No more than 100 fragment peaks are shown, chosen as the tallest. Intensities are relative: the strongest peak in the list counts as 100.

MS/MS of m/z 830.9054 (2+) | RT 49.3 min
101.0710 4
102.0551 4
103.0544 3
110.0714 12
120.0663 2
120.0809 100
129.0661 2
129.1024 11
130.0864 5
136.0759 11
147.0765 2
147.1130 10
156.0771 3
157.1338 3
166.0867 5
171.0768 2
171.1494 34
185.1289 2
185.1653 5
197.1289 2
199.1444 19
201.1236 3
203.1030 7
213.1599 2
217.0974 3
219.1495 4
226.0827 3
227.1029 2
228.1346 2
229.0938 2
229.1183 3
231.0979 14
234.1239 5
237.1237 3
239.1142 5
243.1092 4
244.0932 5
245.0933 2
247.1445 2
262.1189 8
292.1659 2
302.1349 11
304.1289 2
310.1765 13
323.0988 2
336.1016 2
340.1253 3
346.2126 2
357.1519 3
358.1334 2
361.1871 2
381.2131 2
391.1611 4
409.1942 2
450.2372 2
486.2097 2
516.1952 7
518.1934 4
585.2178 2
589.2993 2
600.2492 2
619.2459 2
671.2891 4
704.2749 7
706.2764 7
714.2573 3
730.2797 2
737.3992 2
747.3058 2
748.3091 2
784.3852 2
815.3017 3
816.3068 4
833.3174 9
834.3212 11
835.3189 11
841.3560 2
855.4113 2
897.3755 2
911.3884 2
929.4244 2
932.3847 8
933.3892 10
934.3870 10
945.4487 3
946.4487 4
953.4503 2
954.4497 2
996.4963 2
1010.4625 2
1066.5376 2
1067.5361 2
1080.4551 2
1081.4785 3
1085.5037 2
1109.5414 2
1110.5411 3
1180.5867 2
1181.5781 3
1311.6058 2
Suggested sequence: TEAINANYHAPEIAF
Assignment confidence: 45%
Close rivals: none of these (55%)
Precursor neutral mass: 1659.796 Da
Ions assigned:
102.0551 → immonium E
110.0714 → immonium H
120.0809 → immonium F
136.0759 → immonium Y
166.0867 → y(1)
203.1030 → a(2)
231.0979 → b(2)
237.1237 → y(2)
302.1349 → b(3)
486.2097 → int ANYH
1085.5037 → b(10)
1311.6058 → b(12)

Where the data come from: Enzyme: trypsin. Fragmentation technique: HCD.